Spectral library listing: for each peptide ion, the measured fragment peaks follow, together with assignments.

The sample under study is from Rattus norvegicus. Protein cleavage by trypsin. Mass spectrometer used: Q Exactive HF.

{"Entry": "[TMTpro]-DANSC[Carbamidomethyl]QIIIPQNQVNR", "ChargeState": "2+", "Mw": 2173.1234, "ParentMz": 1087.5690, "data": [[138.055,0.10],[168.065,0.03],[175.119,0.05,"y1"],[186.076,0.02],[204.087,0.07],[230.170,0.03],[420.241,0.13,"b1"],[468.220,0.02,"int. PQNQ"],[491.278,0.04,"b2"],[605.321,0.06,"b3"],[630.331,0.03,"y5"],[692.353,0.04,"b4"],[768.384,0.03],[821.390,0.02],[838.416,0.08,"y7-NH3"],[852.383,0.05,"b5"],[855.442,0.75,"y7"],[952.445,0.03,"a6"],[968.527,0.19,"y8"],[980.442,0.17,"b6"],[1065.531,0.04,"a7"],[1078.563,0.03,"p-H2O(2+)"],[1081.611,0.16,"y9"],[1093.526,0.25,"b7"],[1194.695,0.08,"y10"],[1206.610,0.28,"b8"],[1302.669,0.02,"b9-NH3"],[1319.695,0.23,"b9"],[1322.754,0.05,"y11"],[1482.784,0.05,"y12"],[1569.816,0.07,"y13"],[1683.859,0.06,"y14"],[1754.896,0.16,"y15"],[1869.920,0.02],[1995.968,0.04],[1998.979,0.07],[2012.992,0.27],[2017.005,0.31],[2156.101,0.16],[2173.131,1.00]]}
Certainty: secure

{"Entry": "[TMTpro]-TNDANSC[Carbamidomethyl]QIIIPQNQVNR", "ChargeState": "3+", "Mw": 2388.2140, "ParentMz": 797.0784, "data": [[175.119,0.04,"y1"],[230.170,0.03],[289.096,0.07,"int. C[Carbamidomethyl]Q"],[305.214,0.04,"cleaved tag"],[376.128,0.04,"int. SC[Carbamidomethyl]Q"],[388.288,0.03],[420.241,0.09],[468.221,0.03,"int. PQNQ"],[478.225,0.03],[519.307,0.12],[549.284,0.12],[620.321,0.20],[630.332,0.06,"y5"],[635.332,0.23,"b3"],[706.369,0.30,"b4"],[758.391,0.04,"y6"],[766.500,0.04],[820.412,0.29,"b5"],[828.441,0.03],[838.417,0.09,"y7-NH3"],[855.442,1.00,"y7"],[879.447,0.04,"a6"],[889.432,0.13,"b6-H2O"],[907.443,0.33,"b6"],[958.452,0.05],[968.527,0.28,"y8"],[976.465,0.05],[1020.422,0.04],[1049.462,0.04,"b7-H2O"],[1067.475,0.11,"b7"],[1075.632,0.19],[1081.611,0.34,"y9"],[1178.509,0.06,"b8-NH3"],[1194.695,0.09,"y10"],[1195.532,0.15,"b8"],[1308.617,0.12,"b9"],[1322.755,0.04,"y11"],[1432.797,0.07],[1436.810,0.08],[3068.474,0.03]]}
Certainty: secure

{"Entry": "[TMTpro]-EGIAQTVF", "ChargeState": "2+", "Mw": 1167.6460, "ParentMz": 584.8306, "data": [[110.071,0.03],[120.081,0.11,"imm(F)"],[136.076,0.02],[155.081,0.02],[166.086,0.06,"y1"],[167.081,0.05],[173.128,0.11,"int. TV-CO"],[194.092,0.05],[195.076,0.07],[200.103,0.08,"int. AQ"],[201.123,0.04,"int. TV"],[212.103,0.18],[213.087,0.03],[230.170,0.03],[249.087,0.03],[265.152,0.07,"y2"],[266.113,0.06],[283.140,0.16],[288.687,0.02],[302.685,0.03],[305.214,0.04,"cleaved tag"],[434.257,0.08,"b1"],[436.255,0.02],[443.751,0.09],[451.320,0.07],[452.756,0.03],[491.278,0.31,"b2"],[576.367,0.21,"a3"],[604.362,1.00,"b3"],[647.404,0.04,"a4"],[675.399,0.84,"b4"],[692.426,0.04],[711.312,0.16],[775.464,0.04,"a5"],[803.458,0.30,"b5"],[860.469,0.03],[865.386,0.08],[876.511,0.03,"a6"],[886.495,0.38,"b6-H2O"],[904.505,0.08,"b6"]]}
Certainty: secure

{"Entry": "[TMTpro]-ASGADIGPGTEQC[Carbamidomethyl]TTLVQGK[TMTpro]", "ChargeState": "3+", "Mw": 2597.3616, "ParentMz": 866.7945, "data": [[124.087,0.07],[230.170,0.08],[233.180,0.05],[238.119,0.06],[305.215,0.09,"cleaved tag"],[323.225,0.10],[327.113,0.06],[348.257,0.09,"a1"],[376.252,0.09,"b1"],[451.320,0.19,"y1"],[468.278,0.05],[508.342,0.62,"y2"],[513.230,0.08,"int. PGTEQ"],[570.252,0.07],[591.342,0.11,"b4"],[618.390,0.09,"y3-H2O"],[619.373,0.19,"y3-NH3"],[636.400,0.67,"y3"],[706.370,0.77,"b5"],[735.469,0.52,"y4"],[791.460,0.06,"a6"],[807.458,0.07],[819.453,0.91,"b6"],[848.552,0.17,"y5"],[876.475,1.00,"b7"],[949.601,0.13,"y6"],[958.532,0.08],[1015.554,0.17],[1030.550,0.13,"b9"],[1050.649,0.10,"y7"],[1113.588,0.08,"b10-H2O"],[1128.639,0.07],[1131.598,0.19,"b10"],[1210.683,0.06,"y8"],[1242.630,0.11,"b11-H2O"],[1260.640,0.23,"b11"],[1370.689,0.10,"b12-H2O"],[1388.699,0.16,"b12"],[1548.729,0.16,"b13"],[1733.098,0.16]]}
Certainty: secure